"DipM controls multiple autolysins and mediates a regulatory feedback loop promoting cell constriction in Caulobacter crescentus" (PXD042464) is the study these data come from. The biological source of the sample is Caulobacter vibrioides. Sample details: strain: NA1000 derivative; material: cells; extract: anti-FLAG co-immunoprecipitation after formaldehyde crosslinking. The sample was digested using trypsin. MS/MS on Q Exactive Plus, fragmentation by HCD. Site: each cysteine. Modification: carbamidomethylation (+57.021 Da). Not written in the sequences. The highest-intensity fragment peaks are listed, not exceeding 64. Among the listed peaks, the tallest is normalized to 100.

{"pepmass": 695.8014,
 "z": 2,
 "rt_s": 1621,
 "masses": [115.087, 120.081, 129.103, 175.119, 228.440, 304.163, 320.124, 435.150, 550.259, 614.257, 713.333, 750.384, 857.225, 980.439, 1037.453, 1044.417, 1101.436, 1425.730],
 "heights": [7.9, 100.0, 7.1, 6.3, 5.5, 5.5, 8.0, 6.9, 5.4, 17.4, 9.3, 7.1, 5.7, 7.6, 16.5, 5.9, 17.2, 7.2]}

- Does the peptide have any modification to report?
  Yes. To report: oxidation on M10.

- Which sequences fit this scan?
  AAFGDDTVYM[+15.9949]ER (high, 99%)

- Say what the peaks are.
  175.119 y1 | 304.163 y2 | 614.257 y4 | 713.333 y5 | 1044.417 y8 | 1101.436 y9 | 550.259 y4-CH4SO | 1037.453 y9-CH4SO | 115.087 a2 | 320.124 int FGD | 435.150 int FGDD | 120.081 imm. F

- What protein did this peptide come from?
  Biotin carboxylase (CCNA_01961, A0A0H3CAS3), residues 190 to 201.

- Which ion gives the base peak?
  At m/z 120.081 the ion is imm. F, which denotes the immonium ion of phenylalanine.

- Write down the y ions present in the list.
  y1, y2, y4, y5, y8 and y9.

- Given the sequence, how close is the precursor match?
  The m/z calculates to 695.8008, so the error is +0.8 ppm.